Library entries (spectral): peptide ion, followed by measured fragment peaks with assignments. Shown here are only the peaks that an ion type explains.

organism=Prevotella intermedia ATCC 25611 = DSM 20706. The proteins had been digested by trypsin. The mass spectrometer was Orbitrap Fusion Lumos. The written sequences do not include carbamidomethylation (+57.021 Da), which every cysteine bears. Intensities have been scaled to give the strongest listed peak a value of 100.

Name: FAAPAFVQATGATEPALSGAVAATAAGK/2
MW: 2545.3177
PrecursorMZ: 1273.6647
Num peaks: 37
120.081 20 imm(F)
129.102 15 y1-H2O
141.102 11 internal AP-CO
169.097 42 internal AP
186.124 19 y2-H2O
204.134 16 y2
219.113 16 b2
228.134 12 internal VQ
240.134 17 internal AAP
275.172 20 y3
290.150 15 b3
311.172 11 internal AAPA
316.166 100 internal PAF
346.209 22 y4
387.203 22 b4
415.234 46 internal PAFV
447.257 32 y5
458.240 25 b5
497.273 15 internal PALSGA
518.294 31 y6
543.293 36 internal PAFVQ
589.331 48 y7
605.308 24 b6
614.331 24 internal PAFVQA
688.399 24 y8
704.378 18 b7
815.404 18 b8-NH3
816.458 33 y10
1016.577 18 y12
1184.666 95 y14
1313.707 18 y15
1414.749 35 y16
1485.780 11 y17
1542.816 34 y18
1714.904 19 y20
1825.933 16 y21-NH3
1842.953 13 y21
Confidence: 99%

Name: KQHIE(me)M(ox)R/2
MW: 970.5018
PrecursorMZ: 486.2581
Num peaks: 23
84.080 100 imm(K-NH3)
86.096 39 imm(L/I)
101.071 12 imm(Q)
101.107 16 a1
110.071 61 imm(H)
175.119 28 y1
239.150 16 b2-H2O
240.134 19 b2-NH3
257.161 18 b2
326.182 34 y5-CH4SO²⁺
358.181 20 y5²⁺
394.220 10 b3
401.215 21 y3-CH4SO
413.204 9 y6-H2O²⁺
413.700 12 y6-NH3²⁺
454.260 45 precursor-CH4SO²⁺
465.213 11 y3
514.299 41 y4-CH4SO
578.297 17 y4
651.358 92 y5-CH4SO
715.356 32 y5
779.417 32 y6-CH4SO
843.414 9 y6
Confidence: 90%